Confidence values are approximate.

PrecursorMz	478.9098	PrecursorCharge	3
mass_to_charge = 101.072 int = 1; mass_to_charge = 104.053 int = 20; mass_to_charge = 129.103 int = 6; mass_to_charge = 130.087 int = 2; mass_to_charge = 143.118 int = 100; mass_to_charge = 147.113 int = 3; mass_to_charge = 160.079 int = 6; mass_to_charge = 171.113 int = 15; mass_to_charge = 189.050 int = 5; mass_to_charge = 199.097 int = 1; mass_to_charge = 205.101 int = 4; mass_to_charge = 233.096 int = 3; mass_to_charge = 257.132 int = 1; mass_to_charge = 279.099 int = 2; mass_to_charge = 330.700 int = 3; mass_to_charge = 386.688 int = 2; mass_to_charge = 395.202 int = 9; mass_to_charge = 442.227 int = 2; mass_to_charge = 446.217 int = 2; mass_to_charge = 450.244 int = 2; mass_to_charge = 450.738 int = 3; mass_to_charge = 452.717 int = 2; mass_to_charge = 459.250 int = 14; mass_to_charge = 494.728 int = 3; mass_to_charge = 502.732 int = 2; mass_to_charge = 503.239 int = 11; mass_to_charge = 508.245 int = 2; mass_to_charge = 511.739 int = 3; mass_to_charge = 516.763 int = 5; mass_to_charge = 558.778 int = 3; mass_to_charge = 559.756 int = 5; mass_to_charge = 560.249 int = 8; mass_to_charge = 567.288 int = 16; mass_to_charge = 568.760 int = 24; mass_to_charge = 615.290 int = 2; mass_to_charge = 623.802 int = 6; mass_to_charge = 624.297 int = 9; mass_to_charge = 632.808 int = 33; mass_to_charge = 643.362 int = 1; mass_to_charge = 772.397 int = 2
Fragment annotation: 147.113 [y1], 330.700 [y5^2], 459.250 [y7^2], 516.763 [y8^2], 567.288 [y9^2], 632.808 [y10^2], 171.113 [b2], 129.103 [y1-18], 130.087 [y1-17], 643.362 [y5-17], 450.244 [y7-18^2], 450.738 [y7-17^2], 558.778 [y9-17^2], 623.802 [y10-18^2], 624.297 [y10-17^2], 143.118 [a2], 205.101 [internal MT-28], 233.096 [internal MT], 101.072 [imm Q], 104.053 [imm M]
Leading candidate: GIMTDQESRRNK (99%)
PTMs: none; Elemental formula: C56H99N21O21S; Error: +2.1 ppm; Bond coverage: 6 of 11; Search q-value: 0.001

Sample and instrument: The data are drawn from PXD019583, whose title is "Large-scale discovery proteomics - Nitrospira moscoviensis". Sample source (organism): Nitrospira moscoviensis. The sample: strain: M-1; genome: NZ_CP011801.1; material: cells; medium: NOB mineral salts medium with nitrite; setting: membrane bioreactor, steady state; extract: membrane protein fraction (DDM solubilised). The digestion used trypsin. Spectrometer: Q Exactive.